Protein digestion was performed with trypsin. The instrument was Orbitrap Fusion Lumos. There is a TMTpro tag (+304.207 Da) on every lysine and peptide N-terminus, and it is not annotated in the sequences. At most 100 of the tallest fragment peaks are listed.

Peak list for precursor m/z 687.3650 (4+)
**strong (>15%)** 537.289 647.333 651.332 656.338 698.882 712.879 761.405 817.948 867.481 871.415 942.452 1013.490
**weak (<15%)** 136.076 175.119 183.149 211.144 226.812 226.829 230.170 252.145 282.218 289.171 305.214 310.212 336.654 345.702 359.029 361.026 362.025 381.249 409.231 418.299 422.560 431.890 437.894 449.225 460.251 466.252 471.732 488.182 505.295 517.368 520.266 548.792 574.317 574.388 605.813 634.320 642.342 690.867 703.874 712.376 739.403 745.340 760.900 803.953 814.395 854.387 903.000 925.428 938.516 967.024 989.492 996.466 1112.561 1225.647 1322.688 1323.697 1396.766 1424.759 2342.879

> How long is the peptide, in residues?
The peptide has 22 residues.

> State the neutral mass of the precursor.
M = (m/z − 1.00728) × 4 = 2745.431 Da.

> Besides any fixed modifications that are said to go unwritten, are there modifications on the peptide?
None to report.

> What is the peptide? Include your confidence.
LMDRFENTIPLVAAGYNAGPHR - very strong, 99%

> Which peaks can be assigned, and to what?
175.119	y(1)+
409.231	y(3)+
466.252	y(4)+
537.289	y(5)+
651.332	y(6)+
814.395	y(7)+
871.415	y(8)+
942.452	y(9)+
471.732	y(9)++
1013.490	y(10)+
1112.561	y(11)+
1225.647	y(12)+
1322.688	y(13)+
418.299	b(1)+
548.792	b(6)++
605.813	b(7)++
656.338	b(8)++
1424.759	b(9)+
712.879	b(9)++
761.405	b(10)++
817.948	b(11)++
867.481	b(12)++
903.000	b(13)++
938.516	b(14)++
967.024	b(15)++
449.225	y(4)-NH3+
520.266	y(5)-NH3+
854.387	y(8)-NH3+
925.428	y(9)-NH3+
996.466	y(10)-NH3+
647.333	b(8)-H2O++
703.874	b(9)-H2O++
1396.766	a(9)+
183.149	IP-CO internal
211.144	IP internal
310.212	PLV internal
381.249	PLVA internal
136.076	imm(Y)
305.214	cleaved tag
1323.697	y(13)+ 13C

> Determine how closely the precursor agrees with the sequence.
The expected m/z is 687.3659, making the error -1.3 ppm.

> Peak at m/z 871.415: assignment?
m/z: 871.415 | Ion: y(8)+ | Description: the last 8 residues (GYNAGPHR), charge 1+

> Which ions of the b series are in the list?
b1, b6, b7, b8, b9, b10, b11, b12, b13, b14 and b15.

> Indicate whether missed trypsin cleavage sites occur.
1 altogether: after R4.